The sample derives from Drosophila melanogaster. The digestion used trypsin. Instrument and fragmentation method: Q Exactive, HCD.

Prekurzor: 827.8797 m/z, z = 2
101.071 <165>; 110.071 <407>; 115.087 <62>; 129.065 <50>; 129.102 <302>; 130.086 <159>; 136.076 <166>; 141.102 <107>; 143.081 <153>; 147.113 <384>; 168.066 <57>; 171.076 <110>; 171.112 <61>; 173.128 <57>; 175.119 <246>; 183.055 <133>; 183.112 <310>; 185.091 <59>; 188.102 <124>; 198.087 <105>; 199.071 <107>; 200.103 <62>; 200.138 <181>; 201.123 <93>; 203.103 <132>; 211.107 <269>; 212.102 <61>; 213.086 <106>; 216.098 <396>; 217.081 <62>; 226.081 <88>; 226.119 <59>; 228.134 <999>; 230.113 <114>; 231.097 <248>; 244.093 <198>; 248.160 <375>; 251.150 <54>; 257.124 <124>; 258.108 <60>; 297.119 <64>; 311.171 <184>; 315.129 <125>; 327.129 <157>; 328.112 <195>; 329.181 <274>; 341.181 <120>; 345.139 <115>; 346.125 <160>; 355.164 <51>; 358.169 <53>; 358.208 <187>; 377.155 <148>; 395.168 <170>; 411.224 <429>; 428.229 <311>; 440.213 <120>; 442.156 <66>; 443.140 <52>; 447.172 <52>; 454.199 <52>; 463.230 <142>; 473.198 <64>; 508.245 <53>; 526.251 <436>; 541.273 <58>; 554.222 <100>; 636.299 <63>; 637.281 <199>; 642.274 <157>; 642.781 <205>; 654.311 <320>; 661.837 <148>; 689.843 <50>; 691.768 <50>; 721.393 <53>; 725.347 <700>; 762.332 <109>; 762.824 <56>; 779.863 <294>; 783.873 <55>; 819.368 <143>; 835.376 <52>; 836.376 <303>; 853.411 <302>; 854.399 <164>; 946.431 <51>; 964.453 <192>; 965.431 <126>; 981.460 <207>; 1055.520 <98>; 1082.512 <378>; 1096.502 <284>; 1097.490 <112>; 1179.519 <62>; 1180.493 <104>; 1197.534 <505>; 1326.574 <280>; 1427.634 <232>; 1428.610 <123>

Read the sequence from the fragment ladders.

Charge 2+ and m/z 827.8797 put the neutral mass of the precursor at 1653.745 Da.

y ions in order from the C-terminus, measured from water plus a proton (19.018):
y1 147.113: +128.095 = K
y2 248.160: +101.047 = T
y3 411.224: +163.064 = Y
y4 526.251: +115.027 = D
y5 654.311: +128.060 = Q
y6 725.347: +71.036 = A
y7 853.411: +128.064 = Q
y8 981.460: +128.049 = Q
y9 1082.512: +101.052 = T
y10 1197.534: +115.022 = D
y11 1326.574: +129.040 = E
y12 1427.634: +101.060 = T
Intact peptide (MH+) less the final y ion: 227.12 = a gap consistent with L/I + N, or Q + V

b series (read from the N-terminus; start 1.007, a proton):
b2 228.134: +227.127 = a gap consistent with A + R, or L/I + N, or Q + V
b3 329.181: +101.047 = T

Partial sequence: (227.127 Da)TEDTQQAQDYTK.

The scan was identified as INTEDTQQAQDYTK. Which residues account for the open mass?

227.127: IN, 227.127 by calculation
Calculated mass 1653.748 Da; observed 1653.745 Da.

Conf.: 99%
Marked peaks: 101.071 is immonium Q, 129.102 is y1-H2O, 130.086 is y1-NH3, 136.076 is immonium Y, 147.113 is y1, 188.102 is internal NT-CO, 198.087 is internal NT-H2O, 199.071 is internal DT-H2O, 200.103 is internal QA, 200.138 is a2, 203.103 is internal TE-CO, 211.107 is b2-NH3, 212.102 is internal TQ-H2O, 213.086 is internal TE-H2O, 216.098 is internal NT, 217.081 is internal DT, 228.134 is b2, 230.113 is internal TQ, 231.097 is internal TE, 244.093 is internal QD, 248.160 is y2, 257.124 is internal QQ, 311.171 is b3-H2O, 315.129 is internal AQD, 327.129 is internal NTE-H2O, 328.112 is internal TED-H2O, 329.181 is b3, 345.139 is internal NTE, 346.125 is internal TED, 411.224 is y3, 440.213 is b4-H2O, 447.172 is internal TEDT, 473.198 is internal DTQQ, 508.245 is y4-H2O, 526.251 is y4, 636.299 is y5-H2O, 637.281 is y5-NH3, 654.311 is y5, 725.347 is y6, 762.332 is y13-H2O++, 762.824 is y13-NH3++, 819.368 is parent-NH3++, 836.376 is y7-NH3, 853.411 is y7, 981.460 is y8, 1082.512 is y9, 1179.519 is y10-H2O, 1197.534 is y10, 1326.574 is y11, 1427.634 is y12